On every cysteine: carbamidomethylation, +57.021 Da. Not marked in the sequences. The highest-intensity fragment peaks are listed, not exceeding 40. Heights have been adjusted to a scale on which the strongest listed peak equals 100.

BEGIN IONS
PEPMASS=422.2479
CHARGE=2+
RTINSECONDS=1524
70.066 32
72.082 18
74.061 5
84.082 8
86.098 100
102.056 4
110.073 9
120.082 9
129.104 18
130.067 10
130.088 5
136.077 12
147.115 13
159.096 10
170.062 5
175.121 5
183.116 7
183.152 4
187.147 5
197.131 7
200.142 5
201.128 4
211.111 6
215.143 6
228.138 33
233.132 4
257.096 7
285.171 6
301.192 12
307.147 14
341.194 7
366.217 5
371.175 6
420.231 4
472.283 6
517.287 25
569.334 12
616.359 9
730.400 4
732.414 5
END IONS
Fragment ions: {"147.12": "y1", "307.15": "y2", "420.23": "y3", "517.29": "y4", "616.36": "y5", "730.40": "y6", "228.14": "b2", "129.10": "y1-H2O", "130.09": "y1-NH3", "211.11": "b2-NH3", "200.14": "a2", "197.13": "internal VP", "70.07": "imm P", "72.08": "imm V", "84.08": "imm K-NH3", "86.10": "imm L/I"}
Sequences that fit:
1. LNVPLCK (99%)
Modified residues: only the fixed ones
Formula: C37H66N10O10S
Calculated monoisotopic mass: 842.4684 Da
Mass error: +15.2 ppm
Precursor neutral mass: 842.481 Da
Peptide ends: one end was not made by the enzyme
Stretches of unproven order: none

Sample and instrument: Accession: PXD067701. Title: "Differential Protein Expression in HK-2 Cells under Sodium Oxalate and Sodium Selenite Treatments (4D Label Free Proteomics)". The sample under study is from Homo sapiens. The enzyme used for digestion was trypsin. Acquired on Q Exactive with HCD.